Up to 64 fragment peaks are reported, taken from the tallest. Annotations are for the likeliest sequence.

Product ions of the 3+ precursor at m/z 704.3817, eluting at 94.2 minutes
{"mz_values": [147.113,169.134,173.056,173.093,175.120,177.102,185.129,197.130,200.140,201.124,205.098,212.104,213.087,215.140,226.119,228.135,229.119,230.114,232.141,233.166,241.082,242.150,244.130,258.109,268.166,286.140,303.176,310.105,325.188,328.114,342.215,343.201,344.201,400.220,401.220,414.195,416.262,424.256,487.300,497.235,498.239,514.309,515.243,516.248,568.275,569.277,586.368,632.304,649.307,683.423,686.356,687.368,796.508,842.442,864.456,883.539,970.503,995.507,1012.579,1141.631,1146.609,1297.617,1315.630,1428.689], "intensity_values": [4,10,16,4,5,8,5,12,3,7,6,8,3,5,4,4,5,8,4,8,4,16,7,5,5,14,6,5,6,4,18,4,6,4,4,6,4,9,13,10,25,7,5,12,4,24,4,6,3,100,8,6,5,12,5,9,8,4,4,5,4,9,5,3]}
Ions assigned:
169.134	internal-PV-CO
175.120	y1
177.102	a2
185.129	internal-AL
197.130	internal-PV
201.124	internal-SI
205.098	b2
230.114	internal-QE-CO
232.141	y2
242.150	internal-IQ
244.130	internal-DK
258.109	internal-QE
268.166	internal-PVA
303.176	y3
342.215	y7++
416.262	y4
487.300	y5
586.368	y6
632.304	b6
649.307	b12-H2O++
683.423	y7
796.508	y8
842.442	b8
883.539	y9
970.503	b9
1012.579	y10
1141.631	y11
1297.617	b12-H2O
1315.630	b12
Sequence: GFDKPSPIQEESIPVALAGR
Probability: 0.99
Modified residues: none | Error: +8.2 ppm | Matched intensity: 56% | Backbone bonds with an ion: 14 of 19 | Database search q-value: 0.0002 | Protein: RNA helicase (NEMVEDRAFT_v1g167719, A7S8H2) | Location: 66-85 | Order not fixed by the main ion series: G1-F2, D3-S6, P7-I8

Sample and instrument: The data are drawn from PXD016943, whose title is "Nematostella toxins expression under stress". The origin of the sample is Nematostella vectensis. Recorded for this sample: material: whole polyps (3 females pooled); strain: North Carolina population; treatment: control (20 °C, normal conditions). Proteolysis: trypsin. Spectra were recorded on Q Exactive using HCD fragmentation.